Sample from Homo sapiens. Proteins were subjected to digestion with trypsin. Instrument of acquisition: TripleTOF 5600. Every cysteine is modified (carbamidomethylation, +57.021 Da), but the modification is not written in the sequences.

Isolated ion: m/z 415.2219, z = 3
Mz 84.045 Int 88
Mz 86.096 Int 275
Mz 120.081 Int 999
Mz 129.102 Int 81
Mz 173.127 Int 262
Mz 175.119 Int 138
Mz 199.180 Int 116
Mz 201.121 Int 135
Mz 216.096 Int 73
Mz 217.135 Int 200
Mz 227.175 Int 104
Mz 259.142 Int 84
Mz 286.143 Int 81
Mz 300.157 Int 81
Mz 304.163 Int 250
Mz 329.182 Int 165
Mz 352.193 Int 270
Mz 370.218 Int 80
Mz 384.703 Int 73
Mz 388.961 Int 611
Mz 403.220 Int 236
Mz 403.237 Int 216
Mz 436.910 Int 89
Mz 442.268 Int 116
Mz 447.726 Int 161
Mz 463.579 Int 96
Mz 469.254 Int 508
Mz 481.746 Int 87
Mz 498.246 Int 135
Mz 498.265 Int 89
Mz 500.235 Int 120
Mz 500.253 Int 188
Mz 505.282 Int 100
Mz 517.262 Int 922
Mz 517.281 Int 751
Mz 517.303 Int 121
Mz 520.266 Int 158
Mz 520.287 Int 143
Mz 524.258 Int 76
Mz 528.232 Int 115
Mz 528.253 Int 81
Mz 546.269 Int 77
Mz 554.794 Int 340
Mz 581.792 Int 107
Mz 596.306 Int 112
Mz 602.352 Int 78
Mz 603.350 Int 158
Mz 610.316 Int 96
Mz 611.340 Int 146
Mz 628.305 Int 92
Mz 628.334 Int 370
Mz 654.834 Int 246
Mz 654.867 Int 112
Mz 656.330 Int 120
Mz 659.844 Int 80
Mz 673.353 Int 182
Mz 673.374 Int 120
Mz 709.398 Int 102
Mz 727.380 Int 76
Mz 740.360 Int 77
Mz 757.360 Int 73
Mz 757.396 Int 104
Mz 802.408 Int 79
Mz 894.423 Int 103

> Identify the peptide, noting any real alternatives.
LSQLEGVNVER (almost certain)

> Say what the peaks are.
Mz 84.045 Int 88 [imm. E-H2O]
Mz 86.096 Int 275 [imm. L/I]
Mz 120.081 Int 999 [?]
Mz 129.102 Int 81 [?]
Mz 173.127 Int 262 [a2]
Mz 175.119 Int 138 [y1]
Mz 199.180 Int 116 [?]
Mz 201.121 Int 135 [b2]
Mz 216.096 Int 73 [?]
Mz 217.135 Int 200 [?]
Mz 227.175 Int 104 [?]
Mz 259.142 Int 84 [y4 2+]
Mz 286.143 Int 81 [internal-EGV]
Mz 300.157 Int 81 [y5-NH3 2+]
Mz 304.163 Int 250 [y2]
Mz 329.182 Int 165 [b3]
Mz 352.193 Int 270 [?]
Mz 370.218 Int 80 [?]
Mz 384.703 Int 73 [?]
Mz 388.961 Int 611 [?]
Mz 403.220 Int 236 [?]
Mz 403.237 Int 216 [y3]
Mz 436.910 Int 89 [?]
Mz 442.268 Int 116 [b4]
Mz 447.726 Int 161 [?]
Mz 463.579 Int 96 [?]
Mz 469.254 Int 508 [?]
Mz 481.746 Int 87 [?]
Mz 498.246 Int 135 [?]
Mz 498.265 Int 89 [?]
Mz 500.235 Int 120 [?]
Mz 500.253 Int 188 [y4-NH3]
Mz 505.282 Int 100 [?]
Mz 517.262 Int 922 [?]
Mz 517.281 Int 751 [y4]
Mz 517.303 Int 121 [?]
Mz 520.266 Int 158 [?]
Mz 520.287 Int 143 [?]
Mz 524.258 Int 76 [?]
Mz 528.232 Int 115 [?]
Mz 528.253 Int 81 [?]
Mz 546.269 Int 77 [?]
Mz 554.794 Int 340 [?]
Mz 581.792 Int 107 [?]
Mz 596.306 Int 112 [?]
Mz 602.352 Int 78 [?]
Mz 603.350 Int 158 [?]
Mz 610.316 Int 96 [b6-H2O]
Mz 611.340 Int 146 [?]
Mz 628.305 Int 92 [?]
Mz 628.334 Int 370 [b6]
Mz 654.834 Int 246 [?]
Mz 654.867 Int 112 [?]
Mz 656.330 Int 120 [y6-NH3]
Mz 659.844 Int 80 [?]
Mz 673.353 Int 182 [y6]
Mz 673.374 Int 120 [?]
Mz 709.398 Int 102 [b7-H2O]
Mz 727.380 Int 76 [?]
Mz 740.360 Int 77 [?]
Mz 757.360 Int 73 [?]
Mz 757.396 Int 104 [?]
Mz 802.408 Int 79 [y7]
Mz 894.423 Int 103 [?]

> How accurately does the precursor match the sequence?
Error -10.4 ppm vs. calculated m/z 415.2262.